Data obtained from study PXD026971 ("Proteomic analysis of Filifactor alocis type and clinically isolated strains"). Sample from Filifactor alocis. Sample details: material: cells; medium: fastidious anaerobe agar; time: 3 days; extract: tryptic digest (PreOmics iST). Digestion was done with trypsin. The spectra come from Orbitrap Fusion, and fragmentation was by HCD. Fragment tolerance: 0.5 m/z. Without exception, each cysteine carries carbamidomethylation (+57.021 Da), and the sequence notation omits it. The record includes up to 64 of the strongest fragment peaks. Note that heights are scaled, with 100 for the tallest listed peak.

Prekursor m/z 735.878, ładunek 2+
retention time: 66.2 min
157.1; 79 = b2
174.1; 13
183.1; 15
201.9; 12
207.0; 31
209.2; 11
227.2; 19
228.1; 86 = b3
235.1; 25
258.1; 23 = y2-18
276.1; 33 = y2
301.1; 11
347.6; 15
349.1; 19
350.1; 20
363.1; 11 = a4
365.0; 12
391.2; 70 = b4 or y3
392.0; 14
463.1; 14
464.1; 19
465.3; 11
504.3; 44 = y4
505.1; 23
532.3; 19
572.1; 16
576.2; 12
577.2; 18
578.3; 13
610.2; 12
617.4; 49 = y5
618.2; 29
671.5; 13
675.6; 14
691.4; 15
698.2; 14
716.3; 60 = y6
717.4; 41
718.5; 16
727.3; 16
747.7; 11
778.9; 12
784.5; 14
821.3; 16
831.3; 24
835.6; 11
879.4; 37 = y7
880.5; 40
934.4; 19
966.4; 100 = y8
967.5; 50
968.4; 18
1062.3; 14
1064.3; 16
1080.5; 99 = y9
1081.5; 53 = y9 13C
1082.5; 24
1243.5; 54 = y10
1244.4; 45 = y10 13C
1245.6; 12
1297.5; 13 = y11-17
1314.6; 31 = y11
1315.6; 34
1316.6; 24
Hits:
* GVAYNSYVIIDEK [99%]
Modifications: none
Formula: C67H103N15O22
Matched intensity: 50%
Source protein: Metallo-beta-lactamase domain protein (HMPREF0389_01405, D6GTG7)
Location: 34-46
Protein's organism: Filifactor alocis
Order not shown by the fragments: G1-V2, I10-D11, E12-K13